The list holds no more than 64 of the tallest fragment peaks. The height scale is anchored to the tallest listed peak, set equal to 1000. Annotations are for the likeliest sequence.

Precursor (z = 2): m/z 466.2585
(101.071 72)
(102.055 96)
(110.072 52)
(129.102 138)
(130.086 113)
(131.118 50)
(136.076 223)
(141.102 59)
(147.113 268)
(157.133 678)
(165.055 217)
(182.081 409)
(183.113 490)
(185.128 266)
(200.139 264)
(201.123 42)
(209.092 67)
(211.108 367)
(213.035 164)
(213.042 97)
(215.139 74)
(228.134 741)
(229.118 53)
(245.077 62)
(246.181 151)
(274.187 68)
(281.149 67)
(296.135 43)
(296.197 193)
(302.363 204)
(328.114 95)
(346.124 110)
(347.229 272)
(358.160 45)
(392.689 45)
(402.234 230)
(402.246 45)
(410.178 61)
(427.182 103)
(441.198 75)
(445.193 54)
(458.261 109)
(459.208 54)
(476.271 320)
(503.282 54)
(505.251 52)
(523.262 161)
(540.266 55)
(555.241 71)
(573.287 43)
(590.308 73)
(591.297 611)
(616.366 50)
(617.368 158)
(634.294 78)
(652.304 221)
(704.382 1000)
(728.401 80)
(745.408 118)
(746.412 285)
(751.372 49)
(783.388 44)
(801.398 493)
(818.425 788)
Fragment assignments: 147.113 -> y(1)+ +K, 246.181 -> y(2)+ +V, 347.229 -> y(3)+ +T, 476.271 -> y(4)+ +E, 591.297 -> y(5)+ +D, 704.382 -> y(6)+ +I, 818.425 -> y(7)+ +N, 228.134 -> b(2)+ +LN, 129.102 -> y(1)-H2O+, 130.086 -> y(1)-NH3+, 458.261 -> y(4)-H2O+, 573.287 -> y(5)-H2O+, 801.398 -> y(7)-NH3+, 211.108 -> b(2)-NH3+, 200.139 -> a(2)+, 183.113 -> TV-H2O internal, 201.123 -> TV internal, 229.118 -> ID internal, 245.077 -> DE internal, 328.114 -> DET-H2O internal, 346.124 -> DET internal, 358.160 -> IDE internal, 445.193 -> DETV internal, 459.208 -> IDET internal, 102.055 -> imm. E
Suggested sequence: LNIDETVK (0.99)
Precursor error: +0.3 ppm
Cleavages seen: 7 of 7
Order not fixed by the main ion series: none

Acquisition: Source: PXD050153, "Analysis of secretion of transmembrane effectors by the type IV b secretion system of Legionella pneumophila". The sample under study is from Legionella pneumophila. Proteins were digested with trypsin. Instrument: Q Exactive, HCD.